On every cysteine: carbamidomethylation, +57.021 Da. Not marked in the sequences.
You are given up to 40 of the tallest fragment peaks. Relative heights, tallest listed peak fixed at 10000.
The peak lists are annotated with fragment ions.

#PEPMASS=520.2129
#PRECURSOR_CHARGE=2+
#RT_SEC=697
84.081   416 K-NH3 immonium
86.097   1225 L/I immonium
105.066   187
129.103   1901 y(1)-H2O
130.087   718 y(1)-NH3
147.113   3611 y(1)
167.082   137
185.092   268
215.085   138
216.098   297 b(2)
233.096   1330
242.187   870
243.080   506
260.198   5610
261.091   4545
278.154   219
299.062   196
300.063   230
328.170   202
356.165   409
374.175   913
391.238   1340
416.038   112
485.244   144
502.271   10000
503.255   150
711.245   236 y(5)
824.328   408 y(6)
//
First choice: SQLCECDK
Estimated probability: 85%
Lower-ranked matches: anything else - 15%
PTMs: only the fixed ones | Chemical formula: C39H66N12O17S2 | Precursor mass error: +0.2 ppm | Intensity explained: 24% | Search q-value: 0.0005

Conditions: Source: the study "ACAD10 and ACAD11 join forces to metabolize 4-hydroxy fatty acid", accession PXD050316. The biological material was derived from Homo sapiens. The sample: material: cell lysate affinity pull-down; extract: anti-HA pull-down. The protein sample was treated with trypsin for digestion. How were the spectra acquired? On Orbitrap Fusion Lumos, using HCD.